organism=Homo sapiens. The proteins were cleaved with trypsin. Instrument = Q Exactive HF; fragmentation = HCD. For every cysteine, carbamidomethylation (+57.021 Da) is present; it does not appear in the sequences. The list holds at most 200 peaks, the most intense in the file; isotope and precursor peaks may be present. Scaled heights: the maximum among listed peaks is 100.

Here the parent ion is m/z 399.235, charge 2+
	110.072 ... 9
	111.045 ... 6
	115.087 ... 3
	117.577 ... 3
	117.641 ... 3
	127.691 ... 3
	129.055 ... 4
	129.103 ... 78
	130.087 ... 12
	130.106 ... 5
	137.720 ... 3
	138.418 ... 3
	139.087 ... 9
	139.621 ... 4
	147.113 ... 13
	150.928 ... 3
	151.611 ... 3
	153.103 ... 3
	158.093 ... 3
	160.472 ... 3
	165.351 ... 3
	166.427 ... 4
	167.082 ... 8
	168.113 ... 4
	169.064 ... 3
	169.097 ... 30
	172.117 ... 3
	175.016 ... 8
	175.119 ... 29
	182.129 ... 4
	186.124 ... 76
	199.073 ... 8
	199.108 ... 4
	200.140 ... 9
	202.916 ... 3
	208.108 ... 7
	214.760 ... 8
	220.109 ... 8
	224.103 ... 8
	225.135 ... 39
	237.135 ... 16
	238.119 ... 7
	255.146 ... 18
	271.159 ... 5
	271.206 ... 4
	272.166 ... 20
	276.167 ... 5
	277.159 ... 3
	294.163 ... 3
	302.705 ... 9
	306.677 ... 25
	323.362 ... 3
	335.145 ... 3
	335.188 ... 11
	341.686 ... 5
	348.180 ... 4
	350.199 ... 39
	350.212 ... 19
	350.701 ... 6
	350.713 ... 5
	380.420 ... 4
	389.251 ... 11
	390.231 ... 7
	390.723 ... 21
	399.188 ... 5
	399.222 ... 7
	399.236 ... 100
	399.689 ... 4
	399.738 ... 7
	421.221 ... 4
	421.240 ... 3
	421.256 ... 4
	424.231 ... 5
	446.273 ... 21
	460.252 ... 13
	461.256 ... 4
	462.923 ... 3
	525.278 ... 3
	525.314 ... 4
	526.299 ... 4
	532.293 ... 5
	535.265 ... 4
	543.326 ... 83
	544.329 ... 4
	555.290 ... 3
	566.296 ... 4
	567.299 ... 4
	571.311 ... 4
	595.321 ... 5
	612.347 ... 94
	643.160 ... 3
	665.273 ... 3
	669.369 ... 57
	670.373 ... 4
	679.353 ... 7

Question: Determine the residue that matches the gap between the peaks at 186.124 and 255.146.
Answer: They sit 69.022 apart, and that matches serine (S) with dehydration (residue mass 69.021).

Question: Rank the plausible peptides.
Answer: KGS(-18.01)PGLTR [90%]

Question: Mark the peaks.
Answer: 139.087 = internal-S(-18.01)P-CO | 158.093 = y(1)-NH3 | 167.082 = internal-S(-18.01)P | 168.113 = b(2)-H2O | 169.097 = b(2)-NH3 | 175.119 = y(1) | 186.124 = b(2) | 224.103 = internal-GS(-18.01)P | 237.135 = b(3)-H2O | 238.119 = b(3)-NH3 | 255.146 = b(3) | 272.166 = y(5)++ | 276.167 = y(2) | 306.677 = y(6)++ | 335.188 = y(7)++ | 389.251 = y(3) | 390.231 = precursor-H2O++ | 390.723 = precursor-NH3++ | 399.236 = precursor++ | 399.738 = precursor++ M+1 | 446.273 = y(4) | 525.314 = y(5)-H2O | 526.299 = y(5)-NH3 | 543.326 = y(5) | 544.329 = y(5) M+1 | 595.321 = y(6)-NH3 | 612.347 = y(6) | 669.369 = y(7) | 670.373 = y(7) M+1

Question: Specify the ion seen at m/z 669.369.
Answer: mz=669.369; ion=y(7); description=the last 7 residues (GSPGLTR), charge 1+

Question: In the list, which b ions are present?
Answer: b2 and b3.

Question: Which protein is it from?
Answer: PEX5-related protein (PEX5L, Q8IYB4), residues 435 to 442.

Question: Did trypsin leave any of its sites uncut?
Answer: Yes; the enzyme missed 1, after K1.